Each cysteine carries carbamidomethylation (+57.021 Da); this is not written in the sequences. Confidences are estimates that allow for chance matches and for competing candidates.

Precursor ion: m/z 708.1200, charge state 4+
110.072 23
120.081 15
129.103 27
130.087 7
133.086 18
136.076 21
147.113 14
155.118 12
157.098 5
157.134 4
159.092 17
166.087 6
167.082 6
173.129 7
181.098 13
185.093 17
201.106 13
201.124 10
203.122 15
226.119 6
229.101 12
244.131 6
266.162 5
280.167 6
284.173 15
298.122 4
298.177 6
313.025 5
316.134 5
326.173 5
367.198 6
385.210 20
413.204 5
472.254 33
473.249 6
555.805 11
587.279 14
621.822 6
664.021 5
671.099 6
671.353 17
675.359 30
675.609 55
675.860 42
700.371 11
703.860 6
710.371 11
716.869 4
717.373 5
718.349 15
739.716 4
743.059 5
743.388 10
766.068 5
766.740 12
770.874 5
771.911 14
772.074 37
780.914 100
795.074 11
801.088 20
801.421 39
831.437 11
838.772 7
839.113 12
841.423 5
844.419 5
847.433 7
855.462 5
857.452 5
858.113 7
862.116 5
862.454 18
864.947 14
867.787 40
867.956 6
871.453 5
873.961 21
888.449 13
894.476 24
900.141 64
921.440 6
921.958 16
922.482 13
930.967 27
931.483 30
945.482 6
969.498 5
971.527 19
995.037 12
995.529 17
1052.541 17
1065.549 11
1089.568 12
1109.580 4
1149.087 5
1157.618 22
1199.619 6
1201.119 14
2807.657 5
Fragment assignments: imm(H) at 110.072 | imm(F) at 120.081 | y1-H2O at 129.103 | y1-NH3 at 130.087 | imm(Y) at 136.076 | y1 at 147.113 | int PS-CO at 157.098 | imm(W) at 159.092 | int PS-H2O at 167.082 | int SL-CO at 173.129 | int PS at 185.093 | a2 at 201.106 | int SL at 201.124 | b2 at 229.101 | int DK at 244.131 | y2-H2O at 266.162 | int PSL-H2O at 280.167 | y2 at 284.173 | b3-H2O at 298.122 | int PSL at 298.177 | b3 at 316.134 | int PID at 326.173 | int PSLS at 385.210 | int SPID at 413.204 | y4 at 472.254 | y5 at 587.279 | y23++++ at 675.359 | y23++++ isotope at 675.609 | y23++++ 2nd isotope at 675.860 | y6 at 700.371 | p-NH3++++ at 703.860 | b13-H2O++ at 718.349 | y18+++ at 739.716 | y13-H2O++ at 771.911 | y19+++ at 772.074 | y13++ at 780.914 | y20+++ at 801.088 | y20+++ isotope at 801.421 | y21+++ at 838.772 | y21+++ isotope at 839.113 | b8 at 841.423 | y7 at 847.433 | y14-H2O++ at 864.947 | y22+++ at 867.787 | y14++ at 873.961 | y23+++ at 900.141 | y15-H2O++ at 921.958 | y15++ at 930.967 | b9 at 969.498 | y16++ at 995.037 | y17++ at 1052.541 | b18++ at 1065.549 | y19-NH3++ at 1149.087 | y19++ at 1157.618 | y20++ at 1201.119
ID: MPSLSPIDKNWPSRPYLFLDSTHK
Reliability: firm
Competing matches: nothing close
Modified residues: none | Elemental formula: C130H197N33O36S | Precursor mass error: +6.7 ppm | Cleavages seen: 17 of 23 | Species: Homo sapiens | Observed mass: 2828.451 Da | Order not shown by the fragments: P12-L17, S21-T22

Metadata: Origin (species): Homo sapiens. Digestion of the proteins employed trypsin. Method used for fragmentation: HCD.